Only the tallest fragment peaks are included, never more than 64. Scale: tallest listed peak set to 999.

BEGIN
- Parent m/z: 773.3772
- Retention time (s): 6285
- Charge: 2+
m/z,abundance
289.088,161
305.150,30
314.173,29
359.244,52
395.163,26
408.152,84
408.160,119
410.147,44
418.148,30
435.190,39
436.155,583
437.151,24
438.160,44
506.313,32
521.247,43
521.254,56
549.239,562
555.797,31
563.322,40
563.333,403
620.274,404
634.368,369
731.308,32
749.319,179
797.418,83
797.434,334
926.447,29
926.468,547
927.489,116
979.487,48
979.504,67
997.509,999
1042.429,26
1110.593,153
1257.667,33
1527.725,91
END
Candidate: [+27.9949]-MEFIAEYAGFLAR (90%)
Mass error: +4.2 ppm
Intensity explained: 88%
Bonds covered: 9 of 12
Precursor neutral mass: 1544.740 Da
Stretches of unproven order: M1-E2, L11-R13
What each peak is: {"997.509": "y9", "436.155": "b3", "549.239": "b4", "926.468": "y8", "620.274": "b5", "563.333": "y5", "634.368": "y6", "797.434": "y7", "749.319": "b6", "289.088": "b2", "1110.593": "y10", "408.160": "a3", "979.504": "y9-H2O", "359.244": "y3", "521.247": "a4", "435.190": "int. AEYA", "1257.667": "y11", "506.313": "y4", "731.308": "b6-H2O", "555.797": "y10^2", "418.148": "b3-H2O", "314.173": "int. IAE"}

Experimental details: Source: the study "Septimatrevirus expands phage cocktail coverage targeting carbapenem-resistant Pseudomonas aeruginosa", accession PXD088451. Septimatrevirus and Pbunavirus phages were isolated and characterized for host range against carbapenem-resistant Pseudomonas aeruginosa, cytotoxicity and cocktail stability. Proteomics was used to characterize a purified phage preparation (virion proteins); a single run is deposited. Proteins extracted in SDT buffer at 95°C, FASP digestion with trypsin, peptides extracted with formic acid/acetonitrile into PEG-preloaded vials; nanoLC (RSLC, 2-column, 108 min) DDA on timsTOF HT. Protease: trypsin. Instrument of acquisition: timsTOF HT.